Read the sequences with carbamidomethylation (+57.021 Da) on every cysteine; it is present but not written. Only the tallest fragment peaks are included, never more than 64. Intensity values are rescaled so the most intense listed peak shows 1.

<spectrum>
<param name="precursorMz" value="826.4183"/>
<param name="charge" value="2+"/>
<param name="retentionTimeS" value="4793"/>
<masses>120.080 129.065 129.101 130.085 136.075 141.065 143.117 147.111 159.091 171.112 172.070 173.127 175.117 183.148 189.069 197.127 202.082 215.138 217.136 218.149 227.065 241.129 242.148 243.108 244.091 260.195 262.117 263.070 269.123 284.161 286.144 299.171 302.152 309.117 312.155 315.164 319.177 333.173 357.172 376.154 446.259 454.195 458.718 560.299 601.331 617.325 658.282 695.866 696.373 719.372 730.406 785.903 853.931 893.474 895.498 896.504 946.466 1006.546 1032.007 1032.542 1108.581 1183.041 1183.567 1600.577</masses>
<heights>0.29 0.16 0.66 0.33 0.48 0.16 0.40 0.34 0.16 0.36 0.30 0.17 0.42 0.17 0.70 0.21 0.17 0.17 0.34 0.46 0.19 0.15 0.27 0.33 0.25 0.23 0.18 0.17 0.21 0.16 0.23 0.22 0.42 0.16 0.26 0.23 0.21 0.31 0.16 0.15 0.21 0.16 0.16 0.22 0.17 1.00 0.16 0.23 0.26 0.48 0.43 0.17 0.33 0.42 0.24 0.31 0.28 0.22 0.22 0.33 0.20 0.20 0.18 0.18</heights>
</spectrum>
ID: MGLQDTLYIGNLDAK (near certain, 99%)
Modifications: none; Formula: C72H118N18O24S; Theoretical neutral mass: 1650.8287 Da; Intensity explained: 38%; Bonds covered: 11 of 14; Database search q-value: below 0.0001; Protein match: GDP-mannose 4,6-dehydratase (gmd, A0A0K2GG40); Position in protein: 212-226
Labelled peaks: 129.101 y(1)-H2O | 130.085 y(1)-NH3 | 136.075 immonium Y | 147.111 y(1) | 189.069 b(2) | 218.149 y(2) | 299.171 int. GLQ | 302.152 b(3) | 315.164 y(3)-H2O | 333.173 y(3) | 446.259 y(4) | 560.299 y(5) | 617.325 y(6) | 730.406 y(7) | 893.474 y(8) | 1006.546 y(9)

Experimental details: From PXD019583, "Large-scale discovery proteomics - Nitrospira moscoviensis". Sample species: Nitrospira moscoviensis. Conditions of this sample: run type: fraction series; strain: M-1; genome: NZ_CP011801.1; material: cells; medium: NOB mineral salts medium with nitrite; setting: membrane bioreactor, steady state; extract: soluble protein fraction, high pH reversed-phase fractionated; fraction: high pH fraction 8. Proteolysis: trypsin. Acquisition instrument: Q Exactive.